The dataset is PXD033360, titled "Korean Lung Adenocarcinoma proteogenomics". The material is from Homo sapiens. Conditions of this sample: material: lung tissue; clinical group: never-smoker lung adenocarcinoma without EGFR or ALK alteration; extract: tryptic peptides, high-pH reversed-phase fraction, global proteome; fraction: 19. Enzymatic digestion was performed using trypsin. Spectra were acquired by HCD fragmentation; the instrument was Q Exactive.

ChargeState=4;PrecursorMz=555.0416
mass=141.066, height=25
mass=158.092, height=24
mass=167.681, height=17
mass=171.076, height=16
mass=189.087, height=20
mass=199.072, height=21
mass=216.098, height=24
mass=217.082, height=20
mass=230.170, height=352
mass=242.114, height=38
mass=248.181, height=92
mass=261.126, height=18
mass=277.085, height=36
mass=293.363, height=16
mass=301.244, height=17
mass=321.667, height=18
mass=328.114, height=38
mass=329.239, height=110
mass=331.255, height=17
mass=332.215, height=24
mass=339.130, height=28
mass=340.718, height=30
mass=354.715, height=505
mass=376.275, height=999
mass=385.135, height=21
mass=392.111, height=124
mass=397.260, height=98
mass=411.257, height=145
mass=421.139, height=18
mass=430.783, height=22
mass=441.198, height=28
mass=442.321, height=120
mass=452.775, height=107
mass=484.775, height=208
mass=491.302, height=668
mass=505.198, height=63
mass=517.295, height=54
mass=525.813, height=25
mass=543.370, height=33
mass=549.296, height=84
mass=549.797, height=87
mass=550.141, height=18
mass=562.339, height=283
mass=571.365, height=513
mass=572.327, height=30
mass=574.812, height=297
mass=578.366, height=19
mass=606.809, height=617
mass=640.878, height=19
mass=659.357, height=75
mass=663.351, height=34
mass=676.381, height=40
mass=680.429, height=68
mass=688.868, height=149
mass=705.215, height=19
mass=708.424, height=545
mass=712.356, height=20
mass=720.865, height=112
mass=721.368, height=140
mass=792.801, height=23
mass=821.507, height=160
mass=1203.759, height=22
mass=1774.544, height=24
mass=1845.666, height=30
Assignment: [TMT6plex]-VIEHIM[Oxidation]EDLDTNADK[TMT6plex] (firm)
PTMs: a TMT 6/10/11-plex tag on the N-terminus, oxidation on M6 and a TMT 6/10/11-plex tag on K15; Chemical formula: C89[13C]8H159N21[15N]2O33S; Error: -1.2 ppm; Intensity explained: 81%; Bond coverage: 14 of 14; Protein: Protein S100-A9 (S100A9, P06702); Residues: 58-72; Residues whose order the peaks leave open: none
Assignments: 189.087 = int DT-CO, 199.072 = int DT-H2O, 216.098 = int TN, 217.082 = int DT, 230.170 = intact tag, 261.126 = int IM[Oxidation], 277.085 = int M[Oxidation]E, 301.244 = a1, 329.239 = b1, 354.715 = b4++, 376.275 = y1, 392.111 = int M[Oxidation]ED, 411.257 = b5++, 442.321 = b2, 484.775 = b6++, 491.302 = y2, 505.198 = int IM[Oxidation]ED, 543.370 = a3, 549.296 = b7++, 549.797 = b7++ 13C, 562.339 = y3, 571.365 = b3, 606.809 = b8++, 659.357 = y4-NH3, 663.351 = b9++, 676.381 = y4, 680.429 = a4, 708.424 = b4, 720.865 = b10++, 721.368 = b10++ 13C, 821.507 = b5